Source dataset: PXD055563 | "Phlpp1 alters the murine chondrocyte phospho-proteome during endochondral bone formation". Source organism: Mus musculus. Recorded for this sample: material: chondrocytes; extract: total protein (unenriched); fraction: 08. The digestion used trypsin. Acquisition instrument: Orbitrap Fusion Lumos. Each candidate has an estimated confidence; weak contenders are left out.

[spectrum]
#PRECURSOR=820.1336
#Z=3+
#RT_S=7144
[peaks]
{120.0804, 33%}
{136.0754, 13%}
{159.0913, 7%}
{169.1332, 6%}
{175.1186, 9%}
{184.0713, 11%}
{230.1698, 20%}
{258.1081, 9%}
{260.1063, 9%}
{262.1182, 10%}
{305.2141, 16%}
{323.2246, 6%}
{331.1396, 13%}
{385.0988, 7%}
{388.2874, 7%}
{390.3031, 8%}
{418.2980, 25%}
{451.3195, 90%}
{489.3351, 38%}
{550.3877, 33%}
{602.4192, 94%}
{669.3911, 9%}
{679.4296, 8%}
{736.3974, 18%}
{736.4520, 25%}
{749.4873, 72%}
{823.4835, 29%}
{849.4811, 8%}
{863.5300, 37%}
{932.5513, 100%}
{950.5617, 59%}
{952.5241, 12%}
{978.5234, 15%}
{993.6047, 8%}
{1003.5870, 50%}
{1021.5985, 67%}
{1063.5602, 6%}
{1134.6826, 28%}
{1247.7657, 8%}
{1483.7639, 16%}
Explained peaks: {"451.3195": "y1 +K(+304.21)", "550.3877": "y2 +V", "679.4296": "y3 +E", "736.4520": "y4 +G", "823.4835": "y5 +S", "952.5241": "y6 +E", "418.2980": "b1 +(+304.21)-L", "489.3351": "b2 +A", "602.4192": "b3 +L", "749.4873": "b4 +F", "863.5300": "b5 +N", "950.5617": "b6 +S", "1021.5985": "b7 +A", "1134.6826": "b8 +I", "1247.7657": "b9 +L", "1063.5602": "y7-NH3", "932.5513": "b6-H2O", "1003.5870": "b7-H2O", "390.3031": "a1", "993.6047": "a7", "258.1081": "internal-QE", "260.1063": "internal-MQ", "262.1182": "internal-FN", "120.0804": "Imm-F", "305.2141": "cleaved tag"}
Best hit: (+304.21)-LALFNSAILMQESGEVK(+304.21)
Match probability: 0.99
Mods: a TMTpro tag on the N-terminus and a TMTpro tag on K17; Monoisotopic mass: 2457.3798 Da; Cleavages seen: 15 of 16; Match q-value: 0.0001; Protein match: Protein O-mannosyl-transferase TMTC3 (Tmtc3, Q8BRH0); Species: Mus musculus; Order taken from the database: M10-Q11